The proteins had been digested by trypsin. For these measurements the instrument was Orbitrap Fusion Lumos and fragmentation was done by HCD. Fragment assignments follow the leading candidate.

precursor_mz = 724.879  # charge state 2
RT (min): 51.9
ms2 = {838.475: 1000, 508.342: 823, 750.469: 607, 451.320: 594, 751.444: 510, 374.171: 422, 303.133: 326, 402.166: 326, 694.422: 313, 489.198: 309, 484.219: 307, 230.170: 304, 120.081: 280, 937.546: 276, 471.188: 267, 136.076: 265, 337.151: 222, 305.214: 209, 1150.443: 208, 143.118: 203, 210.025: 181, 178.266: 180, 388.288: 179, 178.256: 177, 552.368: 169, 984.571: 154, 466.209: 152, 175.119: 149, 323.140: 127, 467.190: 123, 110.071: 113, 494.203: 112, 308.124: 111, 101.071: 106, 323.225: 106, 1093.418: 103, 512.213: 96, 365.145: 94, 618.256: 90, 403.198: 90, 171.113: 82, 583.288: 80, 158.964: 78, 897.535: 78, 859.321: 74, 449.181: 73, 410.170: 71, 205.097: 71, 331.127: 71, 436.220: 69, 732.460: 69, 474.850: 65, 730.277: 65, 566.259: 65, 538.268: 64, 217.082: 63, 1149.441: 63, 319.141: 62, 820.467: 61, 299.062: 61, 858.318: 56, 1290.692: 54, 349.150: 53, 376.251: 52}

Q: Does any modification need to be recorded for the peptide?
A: Yes. Reportable: a TMTpro tag on K11.

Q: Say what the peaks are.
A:
451.320,y1
508.342,y2
694.422,y3
751.444,y4
838.475,y5
937.546,y6
205.097,b2
349.150,b4
512.213,b5
820.467,y5-H2O
494.203,b5-H2O
484.219,a5
308.124,internal SGY
365.145,internal GSGY
120.081,F immonium
136.076,Y immonium
305.214,cleaved tag

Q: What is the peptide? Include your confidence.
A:
#1 FGSGYVSGWGK[TMTpro], high

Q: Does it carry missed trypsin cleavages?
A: Missed sites: 0.

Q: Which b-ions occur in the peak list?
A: b2, b4 and b5.

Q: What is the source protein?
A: Coagulation factor IX (F9, P16294), residues 358 to 368.

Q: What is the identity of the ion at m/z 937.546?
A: Ion y6 is the peak at m/z 937.546: the last 6 residues (VSGWGK), charge 1+.